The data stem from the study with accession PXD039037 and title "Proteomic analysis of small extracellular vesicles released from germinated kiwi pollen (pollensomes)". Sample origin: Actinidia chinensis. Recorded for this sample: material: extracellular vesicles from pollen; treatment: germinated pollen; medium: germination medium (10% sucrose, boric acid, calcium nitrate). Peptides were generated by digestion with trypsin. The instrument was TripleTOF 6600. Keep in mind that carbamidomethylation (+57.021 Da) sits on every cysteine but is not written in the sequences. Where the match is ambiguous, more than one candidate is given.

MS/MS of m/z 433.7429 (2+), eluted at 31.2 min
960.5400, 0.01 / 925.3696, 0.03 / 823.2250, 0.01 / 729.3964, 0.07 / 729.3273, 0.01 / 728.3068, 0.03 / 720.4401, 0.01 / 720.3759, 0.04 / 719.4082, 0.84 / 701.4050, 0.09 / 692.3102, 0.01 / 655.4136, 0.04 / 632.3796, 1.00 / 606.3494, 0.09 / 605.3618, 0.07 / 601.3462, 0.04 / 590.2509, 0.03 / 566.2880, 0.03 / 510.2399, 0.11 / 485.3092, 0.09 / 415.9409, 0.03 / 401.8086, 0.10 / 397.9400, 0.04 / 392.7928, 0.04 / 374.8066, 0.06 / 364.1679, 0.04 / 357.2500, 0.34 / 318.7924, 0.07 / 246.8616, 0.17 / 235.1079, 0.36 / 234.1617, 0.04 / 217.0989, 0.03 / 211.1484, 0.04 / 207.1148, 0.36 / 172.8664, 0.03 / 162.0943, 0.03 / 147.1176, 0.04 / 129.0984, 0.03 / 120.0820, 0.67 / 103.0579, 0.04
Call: FSFQPLK (prob. 99%)
Modifications: none; Chemical formula: C43H63N9O10; Share of listed intensity explained: 76%; Cleavages seen: 5 of 6; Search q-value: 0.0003; Protein: RHOMBOID-like protein (CEY00_Acc28031, A0A2R6PM48); Location: 72-78; Protein's organism: Actinidia chinensis; Stretches of unproven order: P5-L6
Fragment assignments: 357.2500 (y3+), 485.3092 (y4+), 632.3796 (y5+), 719.4082 (y6+), 235.1079 (b2+), 510.2399 (b4+), 720.3759 (b6+), 701.4050 (y6-H2O+), 217.0989 (b2-H2O+), 364.1679 (b3-H2O+), 207.1148 (a2+), 120.0820 (immonium F)